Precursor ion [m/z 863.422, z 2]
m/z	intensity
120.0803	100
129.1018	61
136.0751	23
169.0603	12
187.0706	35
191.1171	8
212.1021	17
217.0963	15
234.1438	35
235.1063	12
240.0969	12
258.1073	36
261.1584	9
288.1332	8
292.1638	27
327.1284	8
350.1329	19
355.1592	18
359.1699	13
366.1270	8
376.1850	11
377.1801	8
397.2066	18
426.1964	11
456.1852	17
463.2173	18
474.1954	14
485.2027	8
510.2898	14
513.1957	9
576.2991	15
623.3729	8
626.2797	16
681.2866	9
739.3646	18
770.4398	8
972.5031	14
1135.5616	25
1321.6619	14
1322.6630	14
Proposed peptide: EGAFSVYSDFLLYKS (0.99)
Calculated monoisotopic mass: 1724.8298 Da | Share of listed intensity explained: 69% | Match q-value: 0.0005 | Source protein: Cathepsin B (CTSB, P07858) | Position in protein: 250-264 | Precursor neutral mass: 1724.829 Da | Order not fixed by the main ion series: E1-G2, S5-V6, S8-D9, K14-S15
Matched peaks:
120.0803	100	immonium F
129.1018	61	none
136.0751	23	immonium Y
169.0603	12	b2-H2O
187.0706	35	b2
191.1171	8	none
212.1021	17	none
217.0963	15	internal-FS-H2O
234.1438	35	y2
235.1063	12	internal-FS
240.0969	12	b3-H2O
258.1073	36	b3
261.1584	9	internal-FL
288.1332	8	none
292.1638	27	internal-YK
327.1284	8	none
350.1329	19	internal-SDF
355.1592	18	none
359.1699	13	none
366.1270	8	internal-YSD
376.1850	11	internal-DFL
377.1801	8	none
397.2066	18	y3
426.1964	11	none
456.1852	17	none
463.2173	18	internal-SDFL
474.1954	14	b5-H2O
485.2027	8	none
510.2898	14	y4
513.1957	9	internal-YSDF
576.2991	15	none
623.3729	8	y5
626.2797	16	none
681.2866	9	none
739.3646	18	none
770.4398	8	y6
972.5031	14	y8
1135.5616	25	y9
1321.6619	14	y11
1322.6630	14	y11 13C

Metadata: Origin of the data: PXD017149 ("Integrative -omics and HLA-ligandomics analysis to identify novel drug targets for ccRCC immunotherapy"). The sample is from Homo sapiens. Sample conditions: material: tumor tissue; clinical group: clear cell renal cell carcinoma; extract: HLA class II peptides (Tü39 and L243 immunoprecipitation). The peptides went into the measurement without being digested by a protease. Mass spectrometer: LTQ Orbitrap. Fragmentation method: HCD.